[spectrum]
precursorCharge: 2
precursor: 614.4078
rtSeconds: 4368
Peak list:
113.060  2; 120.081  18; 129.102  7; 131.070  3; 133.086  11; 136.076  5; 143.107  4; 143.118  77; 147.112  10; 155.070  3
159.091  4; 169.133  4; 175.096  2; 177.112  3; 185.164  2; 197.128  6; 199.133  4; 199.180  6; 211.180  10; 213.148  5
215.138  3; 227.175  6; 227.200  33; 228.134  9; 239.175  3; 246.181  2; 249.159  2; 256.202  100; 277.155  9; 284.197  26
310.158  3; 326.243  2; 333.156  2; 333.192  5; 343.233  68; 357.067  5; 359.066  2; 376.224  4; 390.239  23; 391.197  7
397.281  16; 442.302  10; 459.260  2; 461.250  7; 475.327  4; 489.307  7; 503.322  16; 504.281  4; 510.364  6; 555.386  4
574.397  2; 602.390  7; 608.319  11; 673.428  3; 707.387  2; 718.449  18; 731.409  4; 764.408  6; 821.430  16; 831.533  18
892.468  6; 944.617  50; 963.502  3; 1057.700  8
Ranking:
* [Carbamidomethyl]-LILIYLVPVK: 0.85
Modifications: carbamidomethylation on the N-terminus; Molecular formula: C62H106N12O13; Calculated monoisotopic mass: 1226.8002 Da; Precursor mass error: +0.7 ppm; Neutral mass: 1226.801 Da
Annotation: [(147.112, "y1"), (246.181, "y2"), (343.233, "y3"), (442.302, "y4"), (555.386, "y5"), (718.449, "y6"), (831.533, "y7"), (944.617, "y8"), (1057.700, "y9"), (284.197, "b2"), (397.281, "b3"), (510.364, "b4"), (673.428, "b5"), (129.102, "y1-H2O"), (143.118, "a1"), (256.202, "a2"), (169.133, "int(VP-CO)"), (197.128, "int(VP)"), (199.180, "int(IL-CO)"), (227.175, "int(IL)"), (249.159, "int(IY-CO)"), (277.155, "int(IY)"), (376.224, "int(YLV)"), (390.239, "int(LIY)"), (489.307, "int(IYLV)"), (503.322, "int(ILIY)"), (136.076, "imm Y")]

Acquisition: organism=Drosophila melanogaster. Sample conditions: material: ovary; extract: streptavidin-enriched biotinylated peptides. Digestion enzyme: trypsin. Tandem mass spectra were obtained on Orbitrap Eclipse by means of HCD fragmentation.